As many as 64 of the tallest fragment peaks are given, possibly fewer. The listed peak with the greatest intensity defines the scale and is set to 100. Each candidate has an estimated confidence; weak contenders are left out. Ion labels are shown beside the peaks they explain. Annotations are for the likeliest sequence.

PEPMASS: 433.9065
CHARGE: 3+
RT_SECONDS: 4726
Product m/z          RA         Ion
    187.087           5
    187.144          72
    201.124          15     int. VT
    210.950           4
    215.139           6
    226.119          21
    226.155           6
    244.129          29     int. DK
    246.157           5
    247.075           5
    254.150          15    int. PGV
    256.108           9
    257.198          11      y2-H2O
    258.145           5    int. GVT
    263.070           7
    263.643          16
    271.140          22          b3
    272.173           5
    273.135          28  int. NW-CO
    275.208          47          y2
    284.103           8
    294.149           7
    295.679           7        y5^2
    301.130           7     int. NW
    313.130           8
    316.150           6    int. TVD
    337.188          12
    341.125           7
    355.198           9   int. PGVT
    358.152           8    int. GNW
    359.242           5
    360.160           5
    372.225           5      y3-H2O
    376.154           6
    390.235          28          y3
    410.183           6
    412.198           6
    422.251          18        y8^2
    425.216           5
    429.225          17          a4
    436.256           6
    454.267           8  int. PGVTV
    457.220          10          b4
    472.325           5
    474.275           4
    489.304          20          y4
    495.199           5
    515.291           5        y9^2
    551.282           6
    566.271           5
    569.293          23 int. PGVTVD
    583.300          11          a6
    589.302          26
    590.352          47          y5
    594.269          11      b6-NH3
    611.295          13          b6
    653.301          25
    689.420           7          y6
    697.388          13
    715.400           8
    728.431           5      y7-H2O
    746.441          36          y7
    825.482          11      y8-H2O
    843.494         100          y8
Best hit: VGNWPGVTVDKK
Assignment confidence: almost certain, 99%
Other possibilities: none close
Chemical formula: C59H94N16O17 | Theoretical neutral mass: 1298.6983 Da | Intensity explained: 63% | Cleavages seen: 8 of 11 | Protein: Ferrous iron transport protein B (feoB-1, Q8KBP3) | Protein's organism: Chlorobaculum tepidum

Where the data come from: The specimen is from Chlorobaculum tepidum TLS. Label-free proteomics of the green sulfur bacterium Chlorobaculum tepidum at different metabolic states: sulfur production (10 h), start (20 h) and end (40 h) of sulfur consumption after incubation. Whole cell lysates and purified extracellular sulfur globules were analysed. Sample conditions: material: whole cell lysate; time: 40 hours post incubation. The digest was prepared with trypsin. The technique used to fragment the peptides was HCD.